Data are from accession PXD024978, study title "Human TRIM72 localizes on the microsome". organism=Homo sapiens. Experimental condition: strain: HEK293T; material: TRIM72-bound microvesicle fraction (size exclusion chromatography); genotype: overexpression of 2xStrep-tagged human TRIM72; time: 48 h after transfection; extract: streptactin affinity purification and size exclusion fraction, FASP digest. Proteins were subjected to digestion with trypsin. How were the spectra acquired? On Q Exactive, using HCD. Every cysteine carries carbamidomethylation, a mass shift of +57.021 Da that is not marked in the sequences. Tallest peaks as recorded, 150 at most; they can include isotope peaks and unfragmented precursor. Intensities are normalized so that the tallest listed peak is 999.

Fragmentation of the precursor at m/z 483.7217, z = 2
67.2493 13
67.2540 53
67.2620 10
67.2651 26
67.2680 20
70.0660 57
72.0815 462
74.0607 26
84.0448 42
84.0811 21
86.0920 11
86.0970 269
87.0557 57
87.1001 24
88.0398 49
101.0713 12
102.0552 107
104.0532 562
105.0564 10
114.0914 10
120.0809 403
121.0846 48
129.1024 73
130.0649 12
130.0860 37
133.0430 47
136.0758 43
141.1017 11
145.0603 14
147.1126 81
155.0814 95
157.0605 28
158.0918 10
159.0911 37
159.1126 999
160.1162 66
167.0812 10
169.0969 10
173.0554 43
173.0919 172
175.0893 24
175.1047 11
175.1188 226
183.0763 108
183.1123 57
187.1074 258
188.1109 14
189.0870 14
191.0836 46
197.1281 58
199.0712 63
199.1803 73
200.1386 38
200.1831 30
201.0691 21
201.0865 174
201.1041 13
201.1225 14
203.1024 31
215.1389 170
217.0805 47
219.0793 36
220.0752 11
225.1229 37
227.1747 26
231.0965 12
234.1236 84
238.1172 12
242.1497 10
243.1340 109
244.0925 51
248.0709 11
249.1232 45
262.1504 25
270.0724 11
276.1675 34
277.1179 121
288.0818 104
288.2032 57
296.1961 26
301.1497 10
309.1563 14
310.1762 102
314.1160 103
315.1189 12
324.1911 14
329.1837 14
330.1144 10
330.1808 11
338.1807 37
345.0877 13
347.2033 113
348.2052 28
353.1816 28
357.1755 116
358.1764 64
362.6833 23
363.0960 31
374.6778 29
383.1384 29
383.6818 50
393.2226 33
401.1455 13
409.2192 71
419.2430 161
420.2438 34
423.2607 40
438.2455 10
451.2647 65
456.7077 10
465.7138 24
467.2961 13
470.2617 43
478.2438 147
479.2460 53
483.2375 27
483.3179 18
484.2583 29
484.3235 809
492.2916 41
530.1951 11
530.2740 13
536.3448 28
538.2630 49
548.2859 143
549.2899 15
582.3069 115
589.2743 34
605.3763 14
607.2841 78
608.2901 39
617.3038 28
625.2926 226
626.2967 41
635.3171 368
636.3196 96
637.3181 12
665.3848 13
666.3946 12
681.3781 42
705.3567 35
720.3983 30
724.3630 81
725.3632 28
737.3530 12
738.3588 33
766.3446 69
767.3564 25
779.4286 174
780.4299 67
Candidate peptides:
* EAMSEMLR, probability 0.99
Modified residues: none | Molecular formula: C38H67N11O14S2 | Mass error: -2.3 ppm | Explained intensity: 26% | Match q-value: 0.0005 | Residues the ladder does not order: E1-A2
Fragment annotation:
- imm E-H2O, 84.0448
- imm L/I, 86.0970
- imm L/I 13C, 87.1001
- a1, 102.0552
- imm M, 104.0532
- imm M 13C, 105.0564
- y1-NH3, 158.0918
- a2, 173.0919
- y1, 175.1188
- b2-H2O, 183.0763
- b2, 201.0865
- y2, 288.2032
- y5-H2O++, 309.1563
- b3-H2O, 314.1160
- b3-H2O 13C, 315.1189
- y6-H2O++, 374.6778
- y6++, 383.6818
- b4-H2O, 401.1455
- y3, 419.2430
- y3 13C, 420.2438
- b5-H2O, 530.1951
- y4-H2O, 530.2740
- y4, 548.2859
- y4 13C, 549.2899
- y5-H2O, 617.3038
- y5, 635.3171
- y5 13C, 636.3196
- y5 13C2, 637.3181
Probably co-isolated: SVNELIYK (2+), giving y1 147.1126, b2 187.1074, b3 301.1497, y2 310.1762, y3 423.2607, y4 536.3448, y5 665.3848, y6 779.4286